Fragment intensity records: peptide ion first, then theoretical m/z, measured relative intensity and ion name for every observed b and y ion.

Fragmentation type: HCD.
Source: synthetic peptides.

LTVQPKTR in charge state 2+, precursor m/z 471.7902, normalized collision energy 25
1. 175.119 : 700 "y1"
2. 215.139 : 2700 "b2"
3. 315.190 : 700 "y5^2+"
4. 364.724 : 4500 "y6^2+"
5. 415.248 : 4600 "y7^2+"
6. 442.266 : 1000 "b4"
7. 501.314 : 10000 "y4"
8. 629.373 : 3799 "y5"
9. 728.441 : 4199 "y6"
10. 829.489 : 800 "y7"

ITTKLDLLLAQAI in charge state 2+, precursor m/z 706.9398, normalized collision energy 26
1. 132.102 : 1700 "y1"
2. 203.139 : 4700 "y2"
3. 215.139 : 1500 "b2"
4. 331.198 : 3401 "y3"
5. 402.235 : 1899 "y4"
6. 444.282 : 500 "b4"
7. 449.784 : 1801 "b8^2+"
8. 506.326 : 7500 "b9^2+"
9. 515.319 : 1700 "y5"
10. 541.845 : 7998 "b10^2+"
11. 557.366 : 700 "b5"
12. 605.874 : 5200 "b11^2+"
13. 628.403 : 700 "y6"
14. 641.392 : 7402 "b12^2+"
15. 672.393 : 1000 "b6"
16. 785.477 : 2300 "b7"
17. 898.561 : 10000 "b8"
18. 969.598 : 1500 "y9"
19. 1082.682 : 5801 "b10"
20. 1210.741 : 1700 "b11"
21. 1281.778 : 400 "b12"

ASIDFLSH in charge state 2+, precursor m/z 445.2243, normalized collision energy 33
1. 156.077 : 8398 "y1"
2. 159.076 : 2300 "b2"
3. 243.109 : 10000 "y2"
4. 356.193 : 2400 "y3"
5. 366.190 : 200 "y6^2+"
6. 387.187 : 200 "b4"
7. 503.261 : 3201 "y4"
8. 618.288 : 7202 "y5"
9. 731.372 : 1400 "y6"
10. 818.404 : 600 "y7"

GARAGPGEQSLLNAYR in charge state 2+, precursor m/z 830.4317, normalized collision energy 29
1. 129.066 : 1600 "b2"
2. 175.119 : 10000 "y1"
3. 285.167 : 5000 "b3"
4. 338.182 : 2200 "y2"
5. 356.204 : 2100 "b4"
6. 409.219 : 2500 "y3"
7. 413.226 : 1899 "b5"
8. 523.262 : 1801 "y4"
9. 624.323 : 4900 "y11^2+"
10. 652.833 : 2200 "y12^2+"
11. 661.844 : 4800 "b14^2+"
12. 688.352 : 1801 "y13^2+"
13. 696.342 : 5298 "b8"
14. 743.376 : 2400 "b15^2+"
15. 766.402 : 1700 "y14^2+"
16. 824.401 : 2800 "b9"
17. 836.462 : 3101 "y7"
18. 964.521 : 6699 "y8"
19. 1024.517 : 3201 "b11"
20. 1093.564 : 1801 "y9"
21. 1137.601 : 2800 "b12"
22. 1247.638 : 4800 "y11"
23. 1251.644 : 2800 "b13"
24. 1304.659 : 7402 "y12"
25. 1322.681 : 3401 "b14"
26. 1375.696 : 6802 "y13"
27. 1485.745 : 6699 "b15"

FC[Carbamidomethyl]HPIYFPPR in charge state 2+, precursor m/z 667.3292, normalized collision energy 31
1. 175.119 : 500 "y1"
2. 308.106 : 200 "b2"
3. 369.224 : 1100 "y3"
4. 445.165 : 2400 "b3"
5. 445.250 : 700 "y7^2+"
6. 513.780 : 1801 "y8^2+"
7. 516.293 : 600 "y4"
8. 593.795 : 400 "y9^2+"
9. 679.356 : 1300 "y5"
10. 792.440 : 600 "y6"
11. 889.493 : 10000 "y7"
12. 965.434 : 200 "b7"
13. 1026.552 : 1500 "y8"

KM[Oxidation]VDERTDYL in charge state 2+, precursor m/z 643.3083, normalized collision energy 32
1. 132.102 : 577 "y1"
2. 276.138 : 1346 "b2"
3. 295.165 : 961 "y2"
4. 375.206 : 577 "b3"
5. 490.233 : 961 "b4"
6. 496.229 : 4231 "b8^2+"
7. 577.761 : 1346 "b9^2+"
8. 667.341 : 961 "y5"
9. 796.384 : 8076 "y6"
10. 911.411 : 4614 "y7"
11. 991.451 : 577 "b8"
12. 1010.479 : 10000 "y8"
13. 1157.514 : 4231 "y9"

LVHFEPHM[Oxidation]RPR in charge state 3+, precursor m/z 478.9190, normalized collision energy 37
1. 175.119 : 2759 "y1"
2. 213.160 : 1035 "b2"
3. 272.172 : 4138 "y2"
4. 350.219 : 5171 "b3"
5. 356.687 : 345 "y5^2+"
6. 405.214 : 7241 "y6^2+"
7. 428.273 : 1379 "y3"
8. 469.735 : 2069 "y7^2+"
9. 497.287 : 690 "b4"
10. 543.269 : 10000 "y8^2+"
11. 575.308 : 345 "y4"
12. 611.799 : 3447 "y9^2+"
13. 626.330 : 690 "b5"
14. 661.333 : 690 "y10^2+"
15. 809.420 : 690 "y6"

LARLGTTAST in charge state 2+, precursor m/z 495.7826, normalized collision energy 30
1. 120.066 : 5698 "y1"
2. 185.128 : 500 "b2"
3. 207.098 : 5498 "y2"
4. 278.135 : 100 "y3"
5. 341.230 : 900 "b3"
6. 357.219 : 800 "b7^2+"
7. 392.737 : 500 "b8^2+"
8. 436.253 : 1100 "b9^2+"
9. 454.314 : 300 "b4"
10. 511.335 : 400 "b5"
11. 612.383 : 1100 "b6"
12. 713.430 : 3201 "b7"
13. 784.468 : 10000 "b8"
14. 806.437 : 500 "y8"
15. 871.500 : 3201 "b9"

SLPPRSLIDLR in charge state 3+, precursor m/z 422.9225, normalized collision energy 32
1. 175.119 : 1300 "y1"
2. 201.123 : 1200 "b2"
3. 288.203 : 10000 "y2"
4. 403.230 : 300 "y3"
5. 436.769 : 300 "y7^2+"
6. 485.296 : 3899 "y8^2+"
7. 516.314 : 200 "y4"
8. 533.822 : 7300 "y9^2+"
9. 551.330 : 200 "b5"
10. 716.430 : 300 "y6"

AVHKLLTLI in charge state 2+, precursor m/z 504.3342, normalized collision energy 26
1. 132.102 : 4800 "y1"
2. 171.113 : 800 "b2"
3. 245.186 : 3101 "y2"
4. 308.172 : 1200 "b3"
5. 346.234 : 700 "y3"
6. 382.245 : 1000 "b7^2+"
7. 419.281 : 10000 "y7^2+"
8. 436.267 : 600 "b4"
9. 438.787 : 4199 "b8^2+"
10. 468.816 : 900 "y8^2+"
11. 549.351 : 1000 "b5"
12. 662.435 : 1500 "b6"
13. 700.497 : 2000 "y6"
14. 763.482 : 2800 "b7"
15. 837.556 : 3201 "y7"
16. 876.567 : 1200 "b8"

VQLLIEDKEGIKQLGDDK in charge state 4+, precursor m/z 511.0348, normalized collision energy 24
1. 147.113 : 300 "y1"
2. 228.134 : 3501 "b2"
3. 262.140 : 1801 "y2"
4. 338.169 : 100 "y6^2+"
5. 341.218 : 600 "b3"
6. 402.217 : 100 "y7^2+"
7. 410.894 : 100 "y11^3+"
8. 434.188 : 300 "y4"
9. 449.237 : 600 "y12^3+"
10. 454.302 : 200 "b4"
11. 487.269 : 300 "y9^2+"
12. 492.251 : 100 "y13^3+"
13. 529.946 : 1200 "y14^3+"
14. 547.272 : 300 "y5"
15. 551.791 : 200 "y10^2+"
16. 567.640 : 2100 "y15^3+"
17. 594.000 : 400 "b16^3+"
18. 605.335 : 10000 "y16^3+"
19. 615.838 : 200 "y11^2+"
20. 648.021 : 1700 "y17^3+"
21. 673.352 : 400 "y12^2+"
22. 675.331 : 200 "y6"
23. 737.873 : 1000 "y13^2+"
24. 794.415 : 1801 "y14^2+"
25. 850.957 : 500 "y15^2+"

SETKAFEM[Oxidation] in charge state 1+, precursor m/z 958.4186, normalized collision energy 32
1. 166.053 : 2100 "y1"
2. 217.082 : 2600 "b2"
3. 446.225 : 2800 "b4"
4. 517.262 : 10000 "b5"
5. 641.296 : 2100 "y5"
6. 664.330 : 3501 "b6"
7. 742.344 : 2600 "y6"
8. 793.373 : 1700 "b7"

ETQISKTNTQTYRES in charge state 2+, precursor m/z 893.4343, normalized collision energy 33
1. 231.098 : 400 "b2"
2. 359.156 : 5400 "b3"
3. 391.194 : 1000 "y3"
4. 472.240 : 1000 "b4"
5. 554.257 : 1000 "y4"
6. 559.272 : 400 "b5"
7. 614.302 : 1300 "y10^2+"
8. 655.305 : 1600 "y5"
9. 657.818 : 1600 "y11^2+"
10. 687.367 : 100 "b6"
11. 714.360 : 1000 "y12^2+"
12. 776.392 : 200 "b13^2+"
13. 778.389 : 1000 "y13^2+"
14. 783.363 : 1300 "y6"
15. 788.415 : 400 "b7"
16. 828.913 : 1500 "y14^2+"
17. 840.913 : 500 "b14^2+"
18. 884.411 : 6899 "y7"
19. 902.458 : 200 "b8"
20. 998.454 : 3601 "y8"
21. 1099.501 : 8398 "y9"
22. 1227.596 : 3601 "y10"
23. 1314.628 : 10000 "y11"
24. 1427.713 : 2300 "y12"
25. 1555.771 : 300 "y13"

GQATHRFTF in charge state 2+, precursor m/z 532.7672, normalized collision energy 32
1. 166.086 : 3799 "y1"
2. 186.087 : 6802 "b2"
3. 257.124 : 1801 "b3"
4. 267.134 : 1100 "y2"
5. 326.170 : 800 "b6^2+"
6. 354.185 : 1600 "y5^2+"
7. 399.704 : 1000 "b7^2+"
8. 404.709 : 1899 "y6^2+"
9. 440.227 : 1300 "y7^2+"
10. 450.228 : 1400 "b8^2+"
11. 570.303 : 2200 "y4"
12. 651.332 : 700 "b6"
13. 707.362 : 5698 "y5"
14. 798.401 : 400 "b7"
15. 808.410 : 6099 "y6"
16. 879.447 : 10000 "y7"
17. 899.448 : 1100 "b8"